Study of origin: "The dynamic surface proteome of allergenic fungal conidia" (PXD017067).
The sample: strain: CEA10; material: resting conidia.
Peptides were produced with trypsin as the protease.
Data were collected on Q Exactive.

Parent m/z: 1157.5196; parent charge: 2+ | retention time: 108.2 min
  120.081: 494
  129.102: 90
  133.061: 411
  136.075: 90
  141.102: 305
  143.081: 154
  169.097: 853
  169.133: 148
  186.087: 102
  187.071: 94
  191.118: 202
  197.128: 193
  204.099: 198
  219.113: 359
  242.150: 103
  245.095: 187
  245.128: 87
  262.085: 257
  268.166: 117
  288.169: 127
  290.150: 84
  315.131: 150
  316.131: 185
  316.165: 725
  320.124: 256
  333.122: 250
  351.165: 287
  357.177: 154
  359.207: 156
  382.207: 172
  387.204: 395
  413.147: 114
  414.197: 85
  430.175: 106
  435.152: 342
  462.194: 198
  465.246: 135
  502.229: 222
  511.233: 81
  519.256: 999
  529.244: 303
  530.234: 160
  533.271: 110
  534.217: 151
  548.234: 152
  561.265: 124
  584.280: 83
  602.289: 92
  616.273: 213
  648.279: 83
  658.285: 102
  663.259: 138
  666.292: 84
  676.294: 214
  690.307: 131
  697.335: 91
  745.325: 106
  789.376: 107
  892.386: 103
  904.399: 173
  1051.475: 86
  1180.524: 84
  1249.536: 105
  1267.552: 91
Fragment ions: 133.061 y1 +N, 204.099 y2 +A, 351.165 y3 +F, 519.256 y5 +PA, 666.292 y6 +M[Oxidation], 143.081 b2 +AA, 242.150 b3 +V, 357.177 b4 +D, 414.197 b5 +G, 561.265 b6 +F, 676.294 b7 +D, 789.376 b8 +L, 904.399 b9 +D, 1051.475 b10 +F, 1180.524 b11 +E, 1267.552 b12 +S, 186.087 y2-H2O, 187.071 y2-NH3, 502.229 y5-NH3, 602.289 y6-CH4SO, 658.285 b7-H2O, 1249.536 b12-H2O, 533.271 a6, 268.166 internal-PVA, 290.150 internal-AFA, 316.131 internal-M[Oxidation]PA, 316.165 internal-PAF, 320.124 internal-DGF, 333.122 internal-ANM[Oxidation], 382.207 internal-PVAN, 387.204 internal-PAFA, 430.175 internal-ANM[Oxidation]P, 435.152 internal-DGFD, 529.244 internal-PVANM[Oxidation], 120.081 imm F
Sequence: AAVDGFDLDFESPVANM[Oxidation]PAFAN, 0.99
PTMs: oxidation on M17 | Molecular formula: C103H148N24O35S | Explained intensity: 60% | Backbone bonds with an ion: 16 of 21 | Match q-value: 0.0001 | Cleavage: one end was not made by the enzyme